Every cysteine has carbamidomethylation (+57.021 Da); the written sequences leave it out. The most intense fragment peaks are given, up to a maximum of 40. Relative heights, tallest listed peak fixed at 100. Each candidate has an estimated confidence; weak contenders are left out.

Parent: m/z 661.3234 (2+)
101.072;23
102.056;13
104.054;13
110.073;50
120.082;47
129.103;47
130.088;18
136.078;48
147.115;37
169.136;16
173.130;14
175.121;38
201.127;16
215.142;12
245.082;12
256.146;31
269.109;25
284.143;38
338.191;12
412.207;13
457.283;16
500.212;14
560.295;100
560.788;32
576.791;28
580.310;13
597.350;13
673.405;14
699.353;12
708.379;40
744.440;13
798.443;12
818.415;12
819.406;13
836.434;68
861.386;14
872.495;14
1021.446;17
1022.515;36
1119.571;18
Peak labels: Imm-Q = 101.07; Imm-E = 102.06; Imm-Y = 136.08; y_1 = 175.12; y_2 = 338.19; y_8^2 = 560.30; y_4 = 580.31; y_5 = 708.38; y_6-H2O = 818.42; y_6-NH3 = 819.41; y_6 = 836.43; y_7 = 1022.52; y_8 = 1119.57
ID: SDPWQQELYR
Confidence: very strong, 99%
PTMs: none | Matched intensity: 43% | Bonds covered: 7 of 9 | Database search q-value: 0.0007 | Protein: Very long-chain specific acyl-CoA dehydrogenase, mitochondrial (ACADVL, P49748) | Residues: 623-632 | Taxon: Homo sapiens | Precursor neutral mass: 1320.632 Da | Specificity: one end was not made by the enzyme | Stretches of unproven order: S1-D2, E7-L8

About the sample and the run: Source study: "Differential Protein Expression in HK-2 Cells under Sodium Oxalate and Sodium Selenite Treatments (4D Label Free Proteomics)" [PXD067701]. The sample analysed here came from Homo sapiens. Conditions of this sample: strain: HK-2; material: cells. The enzyme used for digestion was trypsin. Acquisition: HCD on Q Exactive.